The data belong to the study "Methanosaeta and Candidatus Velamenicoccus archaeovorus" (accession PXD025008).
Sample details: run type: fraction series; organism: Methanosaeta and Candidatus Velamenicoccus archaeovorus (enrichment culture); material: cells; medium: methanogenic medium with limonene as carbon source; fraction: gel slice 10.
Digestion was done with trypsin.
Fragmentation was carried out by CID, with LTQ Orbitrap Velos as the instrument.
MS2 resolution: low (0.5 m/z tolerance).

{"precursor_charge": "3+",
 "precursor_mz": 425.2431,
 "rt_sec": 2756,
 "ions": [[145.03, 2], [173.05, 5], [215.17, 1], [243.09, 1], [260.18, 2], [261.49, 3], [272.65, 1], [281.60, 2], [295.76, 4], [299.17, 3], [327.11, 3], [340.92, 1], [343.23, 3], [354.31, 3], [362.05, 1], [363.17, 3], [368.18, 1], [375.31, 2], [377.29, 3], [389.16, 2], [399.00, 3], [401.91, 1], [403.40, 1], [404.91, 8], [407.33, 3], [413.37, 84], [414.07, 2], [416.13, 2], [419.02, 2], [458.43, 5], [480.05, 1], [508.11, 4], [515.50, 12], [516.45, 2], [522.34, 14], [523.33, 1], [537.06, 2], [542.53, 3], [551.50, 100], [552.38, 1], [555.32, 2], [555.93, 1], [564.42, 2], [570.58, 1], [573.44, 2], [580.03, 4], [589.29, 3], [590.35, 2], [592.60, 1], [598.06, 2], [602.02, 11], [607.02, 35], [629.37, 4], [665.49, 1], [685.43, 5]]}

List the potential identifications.
ATSVLHYLIEK
Match confidence: confident

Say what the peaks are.
y9++ = 551.50, y10++ = 602.02, y7++ = 458.43, b2+ = 173.05, b3+ = 260.18

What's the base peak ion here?
It is y9++ at m/z 551.50: the last 9 residues (SVLHYLIEK), charge 2+.

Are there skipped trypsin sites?
No.

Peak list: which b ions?
b2 and b3.

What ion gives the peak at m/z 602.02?
The m/z 602.02 peak is y10++, meaning the last 10 residues (TSVLHYLIEK), charge 2+.